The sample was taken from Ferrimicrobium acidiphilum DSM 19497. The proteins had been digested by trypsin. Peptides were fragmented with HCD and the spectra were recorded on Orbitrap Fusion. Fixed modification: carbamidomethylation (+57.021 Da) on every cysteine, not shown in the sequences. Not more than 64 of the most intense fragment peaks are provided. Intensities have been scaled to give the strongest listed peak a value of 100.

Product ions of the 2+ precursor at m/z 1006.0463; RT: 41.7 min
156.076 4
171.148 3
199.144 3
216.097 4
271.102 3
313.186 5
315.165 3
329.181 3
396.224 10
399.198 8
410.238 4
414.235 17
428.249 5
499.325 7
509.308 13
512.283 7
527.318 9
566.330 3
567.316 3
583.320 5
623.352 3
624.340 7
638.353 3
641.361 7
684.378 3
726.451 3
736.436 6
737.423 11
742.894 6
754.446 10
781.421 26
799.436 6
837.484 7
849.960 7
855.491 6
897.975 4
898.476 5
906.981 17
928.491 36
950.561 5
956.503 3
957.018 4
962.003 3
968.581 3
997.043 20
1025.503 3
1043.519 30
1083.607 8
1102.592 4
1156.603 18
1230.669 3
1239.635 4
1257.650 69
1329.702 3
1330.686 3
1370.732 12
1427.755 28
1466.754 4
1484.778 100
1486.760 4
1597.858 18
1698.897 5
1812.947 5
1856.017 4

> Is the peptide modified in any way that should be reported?
No reportable modification.

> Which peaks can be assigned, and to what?
y(1) +H = 156.076 | y(2) +D = 271.102 | y(3) +K = 399.198 | y(4) +L = 512.283 | y(5) +A = 583.320 | y(6) +T = 684.378 | y(7) +P = 781.421 | y(8) +F = 928.491 | y(9) +D = 1043.519 | y(10) +I = 1156.603 | y(11) +T = 1257.650 | y(12) +I = 1370.732 | y(13) +G = 1427.755 | y(14) +G = 1484.778 | y(14)++ = 742.894 | y(15) +L = 1597.858 | y(15)++ = 799.436 | y(16) +T = 1698.897 | y(16)++ = 849.960 | y(17) +N = 1812.947 | y(17)++ = 906.981 | y(18)++ +V = 956.503 | b(2) +VV = 199.144 | b(3) +N = 313.186 | b(4) +T = 414.235 | b(5) +L = 527.318 | b(7) +GG = 641.361 | b(8) +I = 754.446 | b(9) +T = 855.491 | b(10) +I = 968.581 | b(11) +D = 1083.607 | b(12) +F = 1230.669 | b(18) = 1856.017 | y(9)-H2O = 1025.503 | y(11)-H2O = 1239.635 | y(14)-H2O = 1466.754 | y(17)-H2O++ = 897.975 | y(17)-NH3++ = 898.476 | b(4)-H2O = 396.224 | b(5)-H2O = 509.308 | b(6)-H2O = 566.330 | b(6)-NH3 = 567.316 | b(7)-H2O = 623.352 | b(7)-NH3 = 624.340 | b(8)-H2O = 736.436 | b(8)-NH3 = 737.423 | b(9)-H2O = 837.484 | b(10)-H2O = 950.561 | a(2) = 171.148 | a(5) = 499.325 | a(8) = 726.451 | precursor-H2O++ = 997.043 | int. NT = 216.097 | int. VNT = 315.165 | int. NTL = 329.181 | int. VNTL = 428.249

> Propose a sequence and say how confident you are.
VVNTLGGITIDFPTALKDH (confidence 0.99)

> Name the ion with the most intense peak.
What appears at m/z 1484.778 is y(14), namely the last 14 residues (GGITIDFPTALKDH), charge 1+.